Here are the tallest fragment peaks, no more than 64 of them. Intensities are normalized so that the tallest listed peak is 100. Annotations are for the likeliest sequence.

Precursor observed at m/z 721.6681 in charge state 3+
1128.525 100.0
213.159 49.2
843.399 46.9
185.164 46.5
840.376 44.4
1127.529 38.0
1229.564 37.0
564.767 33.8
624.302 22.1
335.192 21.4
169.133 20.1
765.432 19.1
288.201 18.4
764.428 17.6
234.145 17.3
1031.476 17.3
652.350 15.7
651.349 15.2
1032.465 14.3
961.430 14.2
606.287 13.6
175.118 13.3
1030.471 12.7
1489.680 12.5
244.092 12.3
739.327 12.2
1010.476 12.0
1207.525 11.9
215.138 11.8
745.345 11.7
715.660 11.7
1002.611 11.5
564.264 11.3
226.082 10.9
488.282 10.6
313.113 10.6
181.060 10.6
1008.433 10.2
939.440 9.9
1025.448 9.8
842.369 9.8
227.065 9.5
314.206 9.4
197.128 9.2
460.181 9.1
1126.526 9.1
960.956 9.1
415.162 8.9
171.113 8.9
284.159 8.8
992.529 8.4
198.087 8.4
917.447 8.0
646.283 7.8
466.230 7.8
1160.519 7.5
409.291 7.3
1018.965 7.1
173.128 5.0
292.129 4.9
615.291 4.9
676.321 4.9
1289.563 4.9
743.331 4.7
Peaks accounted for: 226.082 = b2-H2O+, 227.065 = b2-NH3+, 234.145 = y2+, 244.092 = b2+, 284.159 = internal PVS, 313.113 = b3-H2O+, 335.192 = y3+, 460.181 = b4-H2O+, 466.230 = y4+, 606.287 = y6-H2O+, 624.302 = y6+, 676.321 = internal PVSLE(na)Q, 715.660 = precursor-H2O+++, 739.327 = y7+, 743.331 = b7-H2O+, 745.345 = y14++, 840.376 = y8+, 843.399 = y16++, 939.440 = y9+, 1008.433 = b9-NH3+, 1010.476 = y10+, 1025.448 = b9+, 1207.525 = b11-NH3+, 1289.563 = y12+, 1489.680 = y14+
Peptide candidates: {"QDSFPVSLEQAVTDSAMTSK with a sodium ion in place of a proton (+21.982 Da) (unlocalised)": "90%"}

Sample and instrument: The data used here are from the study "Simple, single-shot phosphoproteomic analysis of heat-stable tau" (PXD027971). Species listed for the study: Macaca mulatta and Rattus norvegicus. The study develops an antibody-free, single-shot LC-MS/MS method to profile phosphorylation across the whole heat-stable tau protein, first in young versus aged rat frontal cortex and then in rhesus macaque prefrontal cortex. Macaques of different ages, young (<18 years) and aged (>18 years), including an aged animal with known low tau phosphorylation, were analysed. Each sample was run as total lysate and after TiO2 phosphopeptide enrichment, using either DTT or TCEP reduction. Recorded for this sample: material: dorsolateral prefrontal cortex; time: 25.3 years of age; age group: aged; extract: heat-stable fraction, total lysate (unenriched). Protease for the digest: trypsin. Source instrument: Q Exactive.